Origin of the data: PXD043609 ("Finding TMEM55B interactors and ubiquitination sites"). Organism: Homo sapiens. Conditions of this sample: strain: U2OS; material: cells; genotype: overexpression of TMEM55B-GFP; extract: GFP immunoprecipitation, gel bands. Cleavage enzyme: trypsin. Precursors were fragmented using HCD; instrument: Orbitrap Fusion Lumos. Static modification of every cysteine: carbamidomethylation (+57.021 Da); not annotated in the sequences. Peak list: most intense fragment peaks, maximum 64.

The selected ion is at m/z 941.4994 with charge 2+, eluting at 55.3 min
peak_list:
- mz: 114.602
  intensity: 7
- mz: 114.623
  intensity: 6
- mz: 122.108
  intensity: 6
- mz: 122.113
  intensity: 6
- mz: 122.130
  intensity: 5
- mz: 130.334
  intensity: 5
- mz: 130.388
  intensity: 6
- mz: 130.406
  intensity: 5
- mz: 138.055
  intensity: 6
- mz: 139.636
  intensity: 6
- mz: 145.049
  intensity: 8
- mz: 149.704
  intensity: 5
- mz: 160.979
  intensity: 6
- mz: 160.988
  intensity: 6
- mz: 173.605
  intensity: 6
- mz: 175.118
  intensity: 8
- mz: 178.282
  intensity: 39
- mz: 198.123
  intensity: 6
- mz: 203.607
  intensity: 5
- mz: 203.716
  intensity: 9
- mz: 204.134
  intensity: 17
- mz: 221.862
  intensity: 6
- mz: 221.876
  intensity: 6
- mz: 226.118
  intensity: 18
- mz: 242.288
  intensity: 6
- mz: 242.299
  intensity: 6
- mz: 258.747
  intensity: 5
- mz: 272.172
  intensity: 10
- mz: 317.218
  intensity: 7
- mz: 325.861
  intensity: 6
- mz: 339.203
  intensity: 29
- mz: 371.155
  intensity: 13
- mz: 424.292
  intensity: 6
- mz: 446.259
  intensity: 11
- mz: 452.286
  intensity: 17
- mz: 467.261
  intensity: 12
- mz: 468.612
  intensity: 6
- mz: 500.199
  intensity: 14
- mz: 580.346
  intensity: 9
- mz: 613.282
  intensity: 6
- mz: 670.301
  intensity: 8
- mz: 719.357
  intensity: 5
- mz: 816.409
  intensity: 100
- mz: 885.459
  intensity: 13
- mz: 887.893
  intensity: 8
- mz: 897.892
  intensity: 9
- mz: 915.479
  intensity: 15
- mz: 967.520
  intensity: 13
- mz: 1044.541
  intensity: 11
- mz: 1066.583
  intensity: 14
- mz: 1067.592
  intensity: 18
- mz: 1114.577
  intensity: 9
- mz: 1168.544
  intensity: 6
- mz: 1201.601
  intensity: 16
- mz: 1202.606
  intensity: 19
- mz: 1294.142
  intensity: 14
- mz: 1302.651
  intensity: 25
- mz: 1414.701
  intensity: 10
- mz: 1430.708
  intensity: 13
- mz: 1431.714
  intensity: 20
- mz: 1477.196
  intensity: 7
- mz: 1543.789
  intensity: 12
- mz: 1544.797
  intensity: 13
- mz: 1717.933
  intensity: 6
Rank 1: LPQLQTSAQVPSGEEIGK (firm)
Precursor error: -0.1 ppm
Bond coverage: 11 of 17
Source protein: MyoD family inhibitor domain-containing protein (MDFIC, Q9P1T7)
Protein positions: 78-95
Protein's organism: Homo sapiens
Precursor neutral mass: 1880.984 Da
Fragment annotation:
- PQ-CO internal, 198.12
- y2, 204.13
- PQ internal, 226.12
- y3, 317.22
- b3, 339.20
- PSGE internal, 371.16
- a4, 424.29
- y4, 446.26
- b4, 452.29
- PQLQ internal, 467.26
- PSGEE internal, 500.20
- b5, 580.35
- PSGEEI internal, 613.28
- y7, 719.36
- y8, 816.41
- y9, 915.48
- b9, 967.52
- b10, 1066.58
- b10 M+1, 1067.59
- y11, 1114.58
- y12, 1201.60
- y12 M+1, 1202.61
- y13, 1302.65
- y14, 1430.71
- y14 M+1, 1431.71
- y15, 1543.79
- y15 M+1, 1544.80